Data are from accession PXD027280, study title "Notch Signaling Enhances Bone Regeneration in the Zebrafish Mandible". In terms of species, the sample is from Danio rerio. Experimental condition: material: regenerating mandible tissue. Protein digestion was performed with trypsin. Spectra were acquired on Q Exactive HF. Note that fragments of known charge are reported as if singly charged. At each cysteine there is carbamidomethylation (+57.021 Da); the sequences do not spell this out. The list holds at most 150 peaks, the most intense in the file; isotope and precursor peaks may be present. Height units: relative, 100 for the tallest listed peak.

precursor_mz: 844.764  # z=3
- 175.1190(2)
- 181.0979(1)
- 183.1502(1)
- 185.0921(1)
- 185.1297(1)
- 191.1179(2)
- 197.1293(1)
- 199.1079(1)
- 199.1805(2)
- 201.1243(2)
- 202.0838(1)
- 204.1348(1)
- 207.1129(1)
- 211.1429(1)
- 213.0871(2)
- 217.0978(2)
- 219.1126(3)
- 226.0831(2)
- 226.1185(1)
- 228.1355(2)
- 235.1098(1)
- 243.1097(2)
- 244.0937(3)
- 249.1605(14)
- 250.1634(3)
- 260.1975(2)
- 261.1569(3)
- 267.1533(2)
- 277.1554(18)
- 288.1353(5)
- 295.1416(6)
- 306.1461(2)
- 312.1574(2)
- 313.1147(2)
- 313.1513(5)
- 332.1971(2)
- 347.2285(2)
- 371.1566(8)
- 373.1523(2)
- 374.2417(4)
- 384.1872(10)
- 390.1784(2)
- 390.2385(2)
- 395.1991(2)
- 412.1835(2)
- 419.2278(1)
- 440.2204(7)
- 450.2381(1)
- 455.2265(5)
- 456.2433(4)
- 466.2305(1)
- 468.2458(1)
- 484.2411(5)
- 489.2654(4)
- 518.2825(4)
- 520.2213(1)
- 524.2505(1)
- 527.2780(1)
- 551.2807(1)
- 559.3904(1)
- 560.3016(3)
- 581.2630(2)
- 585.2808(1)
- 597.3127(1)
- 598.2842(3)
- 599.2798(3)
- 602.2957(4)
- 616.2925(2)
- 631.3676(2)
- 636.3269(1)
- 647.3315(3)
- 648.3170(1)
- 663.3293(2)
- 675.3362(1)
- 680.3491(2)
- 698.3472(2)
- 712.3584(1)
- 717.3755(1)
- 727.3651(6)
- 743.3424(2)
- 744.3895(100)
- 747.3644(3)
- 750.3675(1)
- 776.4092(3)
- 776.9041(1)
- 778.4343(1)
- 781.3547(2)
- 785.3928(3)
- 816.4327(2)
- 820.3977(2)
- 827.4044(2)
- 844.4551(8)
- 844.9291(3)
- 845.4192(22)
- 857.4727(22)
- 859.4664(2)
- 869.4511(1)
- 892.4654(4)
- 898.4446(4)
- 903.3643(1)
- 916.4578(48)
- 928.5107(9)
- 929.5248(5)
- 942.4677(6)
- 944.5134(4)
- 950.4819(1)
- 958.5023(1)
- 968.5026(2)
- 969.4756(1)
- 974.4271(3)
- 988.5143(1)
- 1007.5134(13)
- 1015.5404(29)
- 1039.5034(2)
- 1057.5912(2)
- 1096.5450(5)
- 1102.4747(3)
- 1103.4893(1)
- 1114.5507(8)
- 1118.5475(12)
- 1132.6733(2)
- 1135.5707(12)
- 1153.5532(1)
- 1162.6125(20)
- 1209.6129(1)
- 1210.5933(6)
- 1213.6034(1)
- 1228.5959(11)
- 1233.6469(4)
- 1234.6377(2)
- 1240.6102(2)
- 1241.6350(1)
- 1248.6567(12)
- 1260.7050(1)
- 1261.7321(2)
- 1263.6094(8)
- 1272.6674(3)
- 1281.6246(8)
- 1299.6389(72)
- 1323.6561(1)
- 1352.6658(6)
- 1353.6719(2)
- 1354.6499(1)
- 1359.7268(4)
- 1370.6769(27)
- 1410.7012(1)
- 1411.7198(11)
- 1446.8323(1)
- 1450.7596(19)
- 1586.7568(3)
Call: KGTYTFFAPTNAAFSALPSADLNK
Confidence: confident
Runners-up: none
PTMs: none
Calculated monoisotopic mass: 2531.2696 Da
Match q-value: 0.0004
Protein match: Transforming growth factor-beta-induced protein ig-h3 (tgfbi, Q7T1R2)
Protein positions: 527-550
Residues whose order the peaks leave open: K1-Y4, F7-A8, P9-T10, N23-K24
Fragment matches: y2 at 261.1569; y3 at 374.2417; y4 at 489.2654; y5 at 560.3016; y6 at 647.3315; y7 at 744.3895; y8 at 857.4727; y9 at 928.5107; y10 at 1015.5404; y11 at 1162.6125; y12 at 1233.6469; b4 at 450.2381; b5 at 551.2807; b6 at 698.3472; b8 at 916.4578; b10 at 1114.5507; b11 at 1228.5959; b12 at 1299.6389; b13 at 1370.6769; y7-NH3 at 727.3651; y9-NH3++ at 456.2433; b6-H2O at 680.3491; b7-H2O at 827.4044; b8-H2O at 898.4446; b10-H2O at 1096.5450; b11-H2O at 1210.5933; b12-H2O at 1281.6246; b13-H2O at 1352.6658; b14-H2O++ at 750.3675; b15-H2O at 1586.7568; int PT-H2O at 181.0979; int LP-CO at 183.1502; int PS at 185.0921; int AL at 185.1297; int FA-CO at 191.1179; int PT at 199.1079; int FS-CO at 207.1129; int LP at 211.1429; int FS-H2O at 217.0978; int FA at 219.1126; int LN at 228.1355; int FS at 235.1098; int AFS-H2O at 288.1353; int FF at 295.1416; int AFS at 306.1461; int PTN at 313.1513; int PSAD at 371.1566; int APTN at 384.1872; int YTF at 412.1835; int FSAL at 419.2278; int PTNAA at 455.2265; int PSADL at 484.2411; int PSADLN at 598.2842; int PTNAAF at 602.2957; b13-H2O M+1 at 1353.6719